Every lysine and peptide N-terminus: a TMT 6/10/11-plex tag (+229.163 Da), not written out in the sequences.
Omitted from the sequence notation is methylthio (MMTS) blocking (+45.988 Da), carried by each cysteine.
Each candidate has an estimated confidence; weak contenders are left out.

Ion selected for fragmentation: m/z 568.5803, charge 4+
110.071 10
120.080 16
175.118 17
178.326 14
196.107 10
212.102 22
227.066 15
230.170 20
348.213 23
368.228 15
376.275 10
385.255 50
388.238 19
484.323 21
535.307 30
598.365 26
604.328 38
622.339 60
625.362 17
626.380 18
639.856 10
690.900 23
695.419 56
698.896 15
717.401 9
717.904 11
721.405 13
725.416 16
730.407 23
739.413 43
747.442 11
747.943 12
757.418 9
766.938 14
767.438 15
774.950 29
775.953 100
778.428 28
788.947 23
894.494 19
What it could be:
  SAFSVGLETRVTVPNVPIR (almost certain, 99%)
Modifications: only the fixed ones
Error: -1.3 ppm
Cleavages seen: 13 of 18
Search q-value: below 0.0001
Measured neutral mass: 2270.292 Da
Stretches of unproven order: S1-A2, T9-T12, P17-I18
Annotation:
775.953  y14²⁺
622.339  b4
695.419  y6
385.255  y3
739.413  b12²⁺
604.328  b4-H2O
535.307  b3
778.428  b6
598.365  y5
690.900  y12²⁺
730.407  b12-H2O²⁺
348.213  y6²⁺
788.947  b13²⁺
212.102  int(PN)
484.323  y4
230.170  tag ion
388.238  b2
894.494  b15²⁺
626.380  y11²⁺
175.118  y1
120.080  imm F
368.228  y3-NH3
767.438  y14-NH3²⁺
721.405  b5
747.943  y13²⁺ 13C
747.442  y13²⁺

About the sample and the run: Source species: Mus musculus. Experimental condition: strain: C57BL/6J; material: quadriceps muscle; extract: TiO2 phosphopeptide enrichment (acetyl-lysine flow-through); sex: female; mixed groups: young, aged, aged + Corylin, pooled reference. Digestion of the proteins employed trypsin. Spectrometer: Orbitrap Fusion Lumos.